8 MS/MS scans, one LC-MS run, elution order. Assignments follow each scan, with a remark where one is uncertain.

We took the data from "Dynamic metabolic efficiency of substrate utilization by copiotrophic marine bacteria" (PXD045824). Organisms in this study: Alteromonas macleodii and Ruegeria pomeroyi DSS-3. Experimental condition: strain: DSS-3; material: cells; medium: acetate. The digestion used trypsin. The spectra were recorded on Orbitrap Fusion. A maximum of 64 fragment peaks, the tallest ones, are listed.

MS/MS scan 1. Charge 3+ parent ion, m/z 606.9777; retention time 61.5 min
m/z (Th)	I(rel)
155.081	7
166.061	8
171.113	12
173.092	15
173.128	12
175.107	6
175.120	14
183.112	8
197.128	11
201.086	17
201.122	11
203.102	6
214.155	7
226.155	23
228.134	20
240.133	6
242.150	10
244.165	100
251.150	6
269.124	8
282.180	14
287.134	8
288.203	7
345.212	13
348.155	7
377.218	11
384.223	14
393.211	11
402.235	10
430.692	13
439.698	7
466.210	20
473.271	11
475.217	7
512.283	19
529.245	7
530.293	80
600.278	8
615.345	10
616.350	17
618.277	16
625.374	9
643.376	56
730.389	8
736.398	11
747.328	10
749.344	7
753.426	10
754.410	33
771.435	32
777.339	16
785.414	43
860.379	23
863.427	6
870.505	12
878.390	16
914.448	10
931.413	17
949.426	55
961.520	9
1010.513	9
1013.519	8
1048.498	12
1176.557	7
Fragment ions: 244.165 is y2 +PK; 345.212 is y3 +T; 402.235 is y4 +G; 473.271 is y5 +A; 530.293 is y6 +G; 643.376 is y7 +L; 771.435 is y8 +Q; 870.505 is y9 +V; 203.102 is b2 +TT; 777.339 is b7; 878.390 is b8 +T; 439.698 is b8++; 949.426 is b9 +A; 475.217 is b9++; 1048.498 is b10 +V; 1176.557 is b11 +Q; 226.155 is y2-H2O; 384.223 is y4-H2O; 228.134 is y5-H2O++; 512.283 is y6-H2O; 753.426 is y8-H2O; 754.410 is y8-NH3; 377.218 is y8-H2O++; 860.379 is b8-H2O; 430.692 is b8-H2O++; 931.413 is b9-H2O; 466.210 is b9-H2O++; 175.107 is a2; 749.344 is a7; 155.081 is internal TA-H2O; 171.113 is internal AV; 173.092 is internal TA; 214.155 is internal QL-CO; 242.150 is internal QL; 287.134 is internal GAGT
Proposed peptide: TTEKD[-18.0106]GYTAVQLGAGTPK (0.75) or TTE[-18.0106]KDGYTAVQLGAGTPK (0.05)
Observed mass: 1817.911 Da

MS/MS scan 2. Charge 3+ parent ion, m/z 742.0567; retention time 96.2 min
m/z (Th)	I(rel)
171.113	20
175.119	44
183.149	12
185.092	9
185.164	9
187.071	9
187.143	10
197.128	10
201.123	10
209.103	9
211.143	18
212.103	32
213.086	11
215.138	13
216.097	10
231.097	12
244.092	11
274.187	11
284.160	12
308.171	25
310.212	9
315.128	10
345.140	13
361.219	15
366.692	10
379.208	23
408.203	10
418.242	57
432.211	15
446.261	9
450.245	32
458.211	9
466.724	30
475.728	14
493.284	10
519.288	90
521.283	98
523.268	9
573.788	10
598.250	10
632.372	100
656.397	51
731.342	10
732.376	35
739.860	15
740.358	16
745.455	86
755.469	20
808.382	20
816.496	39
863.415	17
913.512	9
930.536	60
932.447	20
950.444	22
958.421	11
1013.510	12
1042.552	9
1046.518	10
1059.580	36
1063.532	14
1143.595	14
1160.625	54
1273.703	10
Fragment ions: 175.119 is y1 +R; 274.187 is y2 +V; 361.219 is y3 +S; 418.242 is y4 +G; 519.288 is y5 +T; 632.372 is y6 +L; 745.455 is y7 +L; 816.496 is y8 +A; 930.536 is y9 +N; 1059.580 is y10 +E; 1160.625 is y11 +T; 1273.703 is y12 +L; 171.113 is b2 +LG; 308.171 is b3 +H; 379.208 is b4 +A; 450.245 is b5 +A; 521.283 is b6 +A; 732.376 is b8 +PN; 366.692 is b8++; 863.415 is b9 +M; 432.211 is b9++; 950.444 is b10 +S; 475.728 is b10++; 1063.532 is b11 +L; 739.860 is b15++; 913.512 is y9-NH3; 1042.552 is y10-NH3; 1143.595 is y11-NH3; 932.447 is b10-H2O; 466.724 is b10-H2O++; 523.268 is b11-H2O++; 573.788 is b12-H2O++; 731.342 is b15-NH3++; 493.284 is a6; 187.143 is internal LT-CO; 197.128 is internal LT-H2O; 201.123 is internal SL; 209.103 is internal HA; 212.103 is internal PN; 213.086 is internal TE-H2O; 215.138 is internal LT; 216.097 is internal EN-CO; 231.097 is internal TE; 244.092 is internal EN; 315.128 is internal ENA; 345.140 is internal TEN; 740.358 is b15++ 13C
Proposed peptide: LGHAAAPNMSLTENALLTGSVR selected as M+1 (0.99)
Theoretical neutral mass: 2222.1478 Da; Taxon: Ruegeria pomeroyi; Observed mass: 2223.148 Da (M+1 peak)

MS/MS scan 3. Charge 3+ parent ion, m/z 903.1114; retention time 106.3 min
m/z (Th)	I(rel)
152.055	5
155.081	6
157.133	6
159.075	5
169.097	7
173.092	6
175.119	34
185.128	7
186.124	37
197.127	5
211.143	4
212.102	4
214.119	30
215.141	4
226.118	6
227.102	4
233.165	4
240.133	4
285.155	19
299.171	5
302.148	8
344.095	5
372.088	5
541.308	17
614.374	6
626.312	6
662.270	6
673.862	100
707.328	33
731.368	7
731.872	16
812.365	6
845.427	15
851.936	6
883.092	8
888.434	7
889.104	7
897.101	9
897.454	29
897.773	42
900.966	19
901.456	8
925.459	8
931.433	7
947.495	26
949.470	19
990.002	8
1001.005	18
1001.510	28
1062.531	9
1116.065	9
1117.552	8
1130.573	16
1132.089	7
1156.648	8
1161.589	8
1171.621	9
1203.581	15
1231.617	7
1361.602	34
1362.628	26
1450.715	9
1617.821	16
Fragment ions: 175.119 is y1 +R; 947.495 is y9; 673.862 is y13++; 900.966 is y17++; 1001.005 is y19++ +AE; 214.119 is b2 +NV; 285.155 is b3 +A; 707.328 is b7; 1117.552 is b11; 302.148 is y3-NH3; 1203.581 is y23-NH3++; 186.124 is a2; 155.081 is internal AT-H2O; 157.133 is internal AL-CO; 173.092 is internal AT; 185.128 is internal AL; 211.143 is internal LP; 227.102 is internal PE; 1001.510 is y19++ 13C
Proposed peptide: NVATALDAELPEDAATRPEVFGVGSR and a sodium ion in place of a proton (+21.982 Da), position not fixed by the fragments (0.40)
Observed mass: 2706.312 Da

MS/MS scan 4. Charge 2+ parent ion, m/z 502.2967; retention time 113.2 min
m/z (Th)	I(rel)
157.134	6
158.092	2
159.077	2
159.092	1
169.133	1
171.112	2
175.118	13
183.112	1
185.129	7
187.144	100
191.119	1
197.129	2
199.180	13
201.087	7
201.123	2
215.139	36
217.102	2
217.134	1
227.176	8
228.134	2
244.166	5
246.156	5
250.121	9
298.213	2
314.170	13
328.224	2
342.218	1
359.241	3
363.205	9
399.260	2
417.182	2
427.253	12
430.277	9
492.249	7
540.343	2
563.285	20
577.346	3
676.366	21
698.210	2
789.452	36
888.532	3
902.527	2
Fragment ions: 250.121 is y2 +CK; 363.205 is y3 +L; 492.249 is y4 +E; 563.285 is y5 +A; 676.366 is y6 +L; 789.452 is y7 +L; 902.527 is y8 +L; 215.139 is b2 +TL; 328.224 is b3 +L; 197.129 is b2-H2O; 187.144 is a2; 157.134 is internal LA-CO; 185.129 is internal LA; 199.180 is internal LL-CO; 201.087 is internal AE; 217.102 is internal LC; 227.176 is internal LL; 298.213 is internal LLA; 314.170 is internal LAE; 417.182 is internal AELC; 427.253 is internal LLAE
Proposed peptide: TLLLAELCK (0.99)
Theoretical neutral mass: 1002.5784 Da; Taxon: Ruegeria pomeroyi; Observed mass: 1002.579 Da

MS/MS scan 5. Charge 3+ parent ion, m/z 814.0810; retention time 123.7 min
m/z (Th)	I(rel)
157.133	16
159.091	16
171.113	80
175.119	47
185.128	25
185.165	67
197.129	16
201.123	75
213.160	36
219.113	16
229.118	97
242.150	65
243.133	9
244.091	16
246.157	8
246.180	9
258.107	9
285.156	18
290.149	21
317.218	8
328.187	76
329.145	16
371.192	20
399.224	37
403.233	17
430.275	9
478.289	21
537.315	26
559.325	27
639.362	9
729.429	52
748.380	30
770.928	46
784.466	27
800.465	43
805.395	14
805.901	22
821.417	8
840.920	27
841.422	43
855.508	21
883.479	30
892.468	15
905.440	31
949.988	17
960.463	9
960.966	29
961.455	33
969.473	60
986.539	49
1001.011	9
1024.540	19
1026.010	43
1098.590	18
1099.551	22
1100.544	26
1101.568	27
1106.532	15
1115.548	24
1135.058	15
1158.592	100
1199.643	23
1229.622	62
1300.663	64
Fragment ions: 175.119 is y1 +R; 478.289 is y3 +RF; 748.380 is y12++; 805.395 is y13++ +N; 840.920 is y14++ +A; 905.440 is y15++ +E; 969.473 is y16++ +Q; 1026.010 is y17++ +L; 1099.551 is y18++ +F; 1135.058 is y19++ +A; 171.113 is b2 +VA; 242.150 is b3 +A; 960.463 is y16-H2O++; 960.966 is y16-NH3++; 290.149 is internal AAF; 329.145 is internal QEA; 371.192 is internal LQE; 403.233 is internal AAFL; 805.901 is y13++ 13C; 841.422 is y14++ 13C
Proposed peptide: VAAFLQEANPQAYQAMLDRFR selected as M+1 (0.99)
Theoretical neutral mass: 2438.2165 Da; Taxon: Ruegeria pomeroyi; Observed mass: 2439.221 Da (M+1 peak)

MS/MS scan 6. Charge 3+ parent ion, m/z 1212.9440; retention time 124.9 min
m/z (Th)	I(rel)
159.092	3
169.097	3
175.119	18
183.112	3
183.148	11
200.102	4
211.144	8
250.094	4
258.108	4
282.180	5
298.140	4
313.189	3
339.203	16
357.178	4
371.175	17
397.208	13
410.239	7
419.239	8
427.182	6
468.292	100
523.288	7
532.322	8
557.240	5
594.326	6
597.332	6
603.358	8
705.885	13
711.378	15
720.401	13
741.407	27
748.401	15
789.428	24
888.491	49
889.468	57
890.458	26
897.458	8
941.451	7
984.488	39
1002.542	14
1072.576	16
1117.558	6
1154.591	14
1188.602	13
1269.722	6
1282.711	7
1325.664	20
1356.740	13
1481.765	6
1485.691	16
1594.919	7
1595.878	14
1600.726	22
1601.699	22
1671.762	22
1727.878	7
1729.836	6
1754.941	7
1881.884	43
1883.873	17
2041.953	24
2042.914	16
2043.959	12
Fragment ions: 175.119 is y1 +R; 468.292 is y4 +PPV; 597.332 is y5 +E; 711.378 is y6 +N; 897.458 is y7 +W; 984.488 is y8 +S; 1154.591 is y10 +GI; 1325.664 is y12 +GN; 1485.691 is y13 +C[+57.0215]; 1600.726 is y14 +D; 1671.762 is y15 +A; 1881.884 is y17 +PL; 941.451 is y17++; 169.097 is b2 +AP; 419.239 is b4 +HL; 532.322 is b5 +L; 603.358 is b6 +A; 789.428 is b8 +GE; 888.491 is b9 +V; 1072.576 is b11 +PS; 1282.711 is b13 +PI; 705.885 is b14++ +Q; 741.407 is b15++ +A; 1754.941 is b17 +IC[+57.0215]; 183.148 is internal PI-CO; 200.102 is internal QA; 211.144 is internal PI; 258.108 is internal AGE; 282.180 is internal PLA; 339.203 is internal PIQ; 357.178 is internal AGEV; 371.175 is internal IC[+57.0215]P; 397.208 is internal PLAD; 410.239 is internal PIQA; 523.288 is internal PSPIQ; 557.240 is internal PLADC[+57.0215]; 594.326 is internal PSPIQA; 159.092 is Imm-W
Proposed peptide: APHLLAGEVPSPIQAIC[+57.0215]PLADC[+57.0215]GNGISWNEPPVR selected as M+1 (0.99)
Theoretical neutral mass: 3634.8025 Da; Taxon: Ruegeria pomeroyi; Observed mass: 3635.810 Da (M+1 peak)

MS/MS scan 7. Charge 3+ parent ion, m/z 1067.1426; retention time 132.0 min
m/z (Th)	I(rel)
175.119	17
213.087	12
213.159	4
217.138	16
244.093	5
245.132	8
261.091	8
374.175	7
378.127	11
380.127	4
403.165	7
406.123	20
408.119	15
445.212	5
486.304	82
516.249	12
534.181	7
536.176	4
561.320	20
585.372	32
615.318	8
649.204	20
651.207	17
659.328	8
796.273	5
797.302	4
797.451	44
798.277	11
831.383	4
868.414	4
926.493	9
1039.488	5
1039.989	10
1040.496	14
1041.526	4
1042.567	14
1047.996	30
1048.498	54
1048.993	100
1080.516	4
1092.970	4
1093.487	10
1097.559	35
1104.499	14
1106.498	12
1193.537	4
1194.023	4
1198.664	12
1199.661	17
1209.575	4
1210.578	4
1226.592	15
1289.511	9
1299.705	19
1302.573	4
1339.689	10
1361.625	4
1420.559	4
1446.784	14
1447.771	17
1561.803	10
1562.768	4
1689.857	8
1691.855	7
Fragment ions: 175.119 is y1 +R; 486.304 is y4 +PTL; 585.372 is y5 +V; 797.451 is y7 +PD; 926.493 is y8 +E; 1097.559 is y10 +GN; 1226.592 is y11 +E; 1339.689 is y12 +L; 245.132 is b2 +MI; 374.175 is b3 +E; 445.212 is b4 +A; 516.249 is b5 +A; 615.318 is b6 +V; 1289.511 is b12; 1420.559 is b13 +M; 1209.575 is y11-NH3; 217.138 is a2; 1210.578 is y11-NH3 13C
Proposed peptide: MIEAAVEEDDDAMM[+15.9949]EYLEGNEPDVPTLR selected as M+1 (0.85) or MIEAAVEEDDDAM[+15.9949]MEYLEGNEPDVPTLR selected as M+1 (0.05)
Theoretical neutral mass: 3197.3727 Da; Taxon: Ruegeria pomeroyi; Observed mass: 3198.406 Da (M+1 peak)

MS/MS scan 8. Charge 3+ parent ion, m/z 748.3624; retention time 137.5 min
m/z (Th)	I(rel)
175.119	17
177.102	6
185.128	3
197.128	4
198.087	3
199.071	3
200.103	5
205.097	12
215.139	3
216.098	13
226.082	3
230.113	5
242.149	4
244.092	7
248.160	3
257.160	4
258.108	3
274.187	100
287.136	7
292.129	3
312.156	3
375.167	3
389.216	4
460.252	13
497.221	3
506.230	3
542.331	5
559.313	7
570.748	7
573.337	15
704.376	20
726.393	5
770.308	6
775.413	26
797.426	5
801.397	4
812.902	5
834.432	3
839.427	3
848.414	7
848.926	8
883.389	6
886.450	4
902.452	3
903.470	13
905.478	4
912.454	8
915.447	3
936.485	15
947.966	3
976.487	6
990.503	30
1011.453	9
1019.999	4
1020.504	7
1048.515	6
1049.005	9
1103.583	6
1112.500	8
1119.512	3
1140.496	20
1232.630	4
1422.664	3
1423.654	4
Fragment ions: 175.119 is y1 +R; 274.187 is y2 +V; 389.216 is y3 +D; 460.252 is y4 +A; 573.337 is y5 +L; 704.376 is y6 +M; 775.413 is y7 +A; 903.470 is y8 +Q; 990.503 is y9 +S; 1103.583 is y10 +I; 1232.630 is y11 +E; 812.902 is y14++ +E[+21.9819]LQ; 848.414 is y15++ +A; 912.454 is y16++ +Q; 947.966 is y17++ +A; 976.487 is y18++ +G; 1019.999 is y19++ +S; 1048.515 is y20++ +G; 205.097 is b2 +FG; 292.129 is b3 +S; 770.308 is b8; 883.389 is b9 +L; 1011.453 is b10 +Q; 1140.496 is b11 +E; 257.160 is y2-NH3; 886.450 is y8-NH3; 177.102 is a2; 1112.500 is a11; 185.128 is internal LA; 198.087 is internal SQ-H2O; 200.103 is internal AQ; 216.098 is internal SQ; 230.113 is internal QE-CO; 242.149 is internal LQ; 258.108 is internal QE; 287.136 is internal SQA; 1020.504 is y19++ 13C
Proposed peptide: FGSGAQAELQEISQAMLADVR with a sodium ion in place of a proton (+21.982 Da); the site is not settled (0.90)
Taxon: Ruegeria pomeroyi; Observed mass: 2242.065 Da